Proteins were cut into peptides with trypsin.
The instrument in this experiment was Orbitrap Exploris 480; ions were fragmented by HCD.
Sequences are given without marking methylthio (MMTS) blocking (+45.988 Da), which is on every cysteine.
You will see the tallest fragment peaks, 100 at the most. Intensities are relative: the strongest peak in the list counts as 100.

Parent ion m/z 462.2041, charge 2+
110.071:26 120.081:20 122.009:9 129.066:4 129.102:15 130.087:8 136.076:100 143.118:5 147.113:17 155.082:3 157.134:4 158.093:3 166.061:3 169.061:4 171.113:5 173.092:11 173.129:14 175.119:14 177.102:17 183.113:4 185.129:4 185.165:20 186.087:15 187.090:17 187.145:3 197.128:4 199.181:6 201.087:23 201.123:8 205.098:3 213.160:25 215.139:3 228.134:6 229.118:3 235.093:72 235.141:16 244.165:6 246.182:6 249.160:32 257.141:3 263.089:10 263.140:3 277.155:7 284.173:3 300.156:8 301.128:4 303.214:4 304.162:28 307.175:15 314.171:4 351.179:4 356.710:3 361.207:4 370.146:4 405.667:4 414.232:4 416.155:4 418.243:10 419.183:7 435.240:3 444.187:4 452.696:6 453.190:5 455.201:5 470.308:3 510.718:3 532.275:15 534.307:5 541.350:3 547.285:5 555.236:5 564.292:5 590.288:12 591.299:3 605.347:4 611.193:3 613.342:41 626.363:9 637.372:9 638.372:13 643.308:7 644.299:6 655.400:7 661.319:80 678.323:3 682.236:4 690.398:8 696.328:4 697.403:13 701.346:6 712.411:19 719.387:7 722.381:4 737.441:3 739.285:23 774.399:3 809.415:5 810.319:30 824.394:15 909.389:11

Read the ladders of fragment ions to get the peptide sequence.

Precursor neutral mass is 922.394 Da (m/z 462.2041, charge state 2+).

The y series goes from the C-terminus, and its starting value is water plus a proton (19.018):
y1 175.119: +156.101 = R
y2 304.162: +129.043 = E
y4 532.275: +228.113 = a gap, perhaps D + L/I, or E + V, or M + P
y5 661.319: +129.044 = E
y6 774.399: +113.080 = L/I
The last y ion falls 149.00 short of MH+, which corresponds to C(+45.99)

Result: CLE<gap 228.113>ER, incomplete where a mass is shown. Any L could be I.

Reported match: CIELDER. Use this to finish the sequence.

Gap 228.113 -> LD (228.111)
Whole peptide: calculated 922.389 Da, measured 922.394.

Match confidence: 0.99
Assignments: y1 at 175.119, y2 at 304.162, y4 at 532.275, y5 at 661.319, y6 at 774.399, b2 at 263.089, y1-17 at 158.093, y5-18 at 643.308, a1 at 122.009, a2 at 235.093
Likely also present: YLAEVACGDDRK, charge 3, m/z 462.55; its peaks: y1 at 147.113, b2 at 277.155, y2 at 303.214, y3 at 418.243, y5 at 590.288, y6 at 739.285, y7 at 810.319, y8 at 909.389